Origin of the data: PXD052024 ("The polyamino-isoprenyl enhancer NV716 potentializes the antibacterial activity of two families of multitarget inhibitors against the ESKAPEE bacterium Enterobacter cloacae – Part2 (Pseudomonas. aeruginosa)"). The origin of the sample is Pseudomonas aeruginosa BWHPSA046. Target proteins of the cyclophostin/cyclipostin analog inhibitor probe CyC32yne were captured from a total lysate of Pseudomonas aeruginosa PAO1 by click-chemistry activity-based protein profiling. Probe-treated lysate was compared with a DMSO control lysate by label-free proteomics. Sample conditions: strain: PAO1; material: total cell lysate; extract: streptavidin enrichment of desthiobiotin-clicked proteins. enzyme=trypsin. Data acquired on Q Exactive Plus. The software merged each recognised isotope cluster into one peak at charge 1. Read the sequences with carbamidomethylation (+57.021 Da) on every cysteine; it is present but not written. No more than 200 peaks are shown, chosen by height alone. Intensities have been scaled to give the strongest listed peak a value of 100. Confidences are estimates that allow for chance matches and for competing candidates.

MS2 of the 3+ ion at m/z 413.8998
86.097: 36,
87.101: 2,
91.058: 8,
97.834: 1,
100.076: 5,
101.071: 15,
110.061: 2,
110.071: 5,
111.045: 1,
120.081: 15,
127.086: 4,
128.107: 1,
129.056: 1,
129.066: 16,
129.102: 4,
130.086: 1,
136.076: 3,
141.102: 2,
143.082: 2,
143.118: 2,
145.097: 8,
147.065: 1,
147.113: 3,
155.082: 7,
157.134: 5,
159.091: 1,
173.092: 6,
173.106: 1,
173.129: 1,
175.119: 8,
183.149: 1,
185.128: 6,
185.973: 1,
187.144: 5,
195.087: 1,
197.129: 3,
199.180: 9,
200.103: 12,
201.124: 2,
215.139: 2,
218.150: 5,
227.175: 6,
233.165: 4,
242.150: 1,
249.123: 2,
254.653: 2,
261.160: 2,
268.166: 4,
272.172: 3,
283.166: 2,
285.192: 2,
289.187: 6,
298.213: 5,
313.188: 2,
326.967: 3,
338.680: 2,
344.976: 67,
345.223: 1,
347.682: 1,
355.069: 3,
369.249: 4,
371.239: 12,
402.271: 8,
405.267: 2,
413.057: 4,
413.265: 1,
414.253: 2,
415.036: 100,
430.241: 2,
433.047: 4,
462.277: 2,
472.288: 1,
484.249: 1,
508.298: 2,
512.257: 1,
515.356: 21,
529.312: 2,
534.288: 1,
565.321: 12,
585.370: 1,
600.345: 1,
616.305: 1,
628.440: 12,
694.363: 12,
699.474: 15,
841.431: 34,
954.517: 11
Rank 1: ATLLFEGHPVR
Est. probability: 99%
Mods: none
Calculated monoisotopic mass: 1238.6772 Da
Explained intensity: 30%
Cleavages seen: 8 of 10
Peptide ends: one end was not made by the enzyme
Stretches of unproven order: A1-T2, P9-V10
Matched peaks: immonium L/I at 86.097; immonium L/I 13C at 87.101; immonium H at 110.071; immonium F at 120.081; a2 at 145.097; b2-H2O at 155.082; b2 at 173.092; y1 at 175.119; y4 2+ at 254.653; b3-H2O at 268.166; y5 2+ at 283.166; y6-H2O 2+ at 338.680; y6 2+ at 347.682; y3 at 371.239; y4 at 508.298; y5 at 565.321; y6 at 694.363; y7 at 841.431; y8 at 954.517